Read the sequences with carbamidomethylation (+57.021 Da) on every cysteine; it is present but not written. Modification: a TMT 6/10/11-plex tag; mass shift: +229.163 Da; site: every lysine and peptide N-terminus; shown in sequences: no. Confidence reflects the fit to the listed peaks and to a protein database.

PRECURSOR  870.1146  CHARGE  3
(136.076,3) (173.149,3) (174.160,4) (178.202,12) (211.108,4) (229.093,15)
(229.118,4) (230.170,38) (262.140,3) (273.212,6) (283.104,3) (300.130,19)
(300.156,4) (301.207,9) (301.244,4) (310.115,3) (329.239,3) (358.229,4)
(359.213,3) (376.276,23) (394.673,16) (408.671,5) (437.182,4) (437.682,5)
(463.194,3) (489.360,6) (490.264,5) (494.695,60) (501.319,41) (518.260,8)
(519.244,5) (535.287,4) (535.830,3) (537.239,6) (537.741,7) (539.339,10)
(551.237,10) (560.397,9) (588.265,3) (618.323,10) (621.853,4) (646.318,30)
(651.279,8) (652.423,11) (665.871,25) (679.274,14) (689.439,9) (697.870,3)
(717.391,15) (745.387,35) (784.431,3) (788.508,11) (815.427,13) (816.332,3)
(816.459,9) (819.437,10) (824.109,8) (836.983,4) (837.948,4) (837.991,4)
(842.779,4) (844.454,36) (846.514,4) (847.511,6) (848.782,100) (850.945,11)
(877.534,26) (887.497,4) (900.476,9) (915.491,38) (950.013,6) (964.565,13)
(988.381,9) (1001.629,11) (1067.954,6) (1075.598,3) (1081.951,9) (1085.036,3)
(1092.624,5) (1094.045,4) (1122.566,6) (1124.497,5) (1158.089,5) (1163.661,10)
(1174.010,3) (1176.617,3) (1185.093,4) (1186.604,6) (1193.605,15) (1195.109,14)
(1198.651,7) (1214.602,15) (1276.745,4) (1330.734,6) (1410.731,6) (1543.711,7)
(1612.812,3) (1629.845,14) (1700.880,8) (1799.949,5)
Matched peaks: 230.170 whole tag; 273.212 a1; 300.156 internal-VEA; 301.207 b1; 358.229 b2; 376.276 y1; 489.360 y2; 490.264 a3; 501.319 y7++; 518.260 b3; 560.397 y3; 618.323 a4; 646.318 b4; 665.871 y10-CH4SO++; 689.439 y4; 697.870 y10++; 717.391 a5; 745.387 b5; 788.508 y5; 816.459 a6; 844.454 b6; 848.782 precursor-CH4SO+++; 887.497 a7; 915.491 b7; 1001.629 y7; 1186.604 a10; 1214.602 b10; 1330.734 y10-CH4SO; 1543.711 b13-CH4SO; 1629.845 y13-CH4SO; 1700.880 y14-CH4SO; 1799.949 y15-CH4SO
Peptide call: AGCQVVAPSDMM[Oxidation]DGRVEAIK, probability 0.55; alternatively AGCQVVAPSDM[Oxidation]MDGRVEAIK, probability 0.45
Localization is not certain.
From protein: Delta-aminolevulinic acid dehydratase (Alad, P10518); Protein positions: 160-179

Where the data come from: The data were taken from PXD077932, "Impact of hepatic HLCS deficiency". Organism(s): Mus musculus. Liver lysed in 8 M urea/TEAB, digested with LysC and trypsin, TMT 10-plex labelled, basic pH reverse-phase fractionation into 24 fractions, each run 2 h on Easy nLC 1200 with Orbitrap Fusion Lumos, HCD MS2. Sample conditions: run type: fraction series; material: liver; genotype: Hlcs floxed; time: 24 h fasted; tmt mix: eGFP-injected control and iCre-injected Hlcs liver knockout; fraction: 14. The proteins were cleaved with trypsin. Spectra were acquired by HCD fragmentation; the instrument was Orbitrap Fusion Lumos.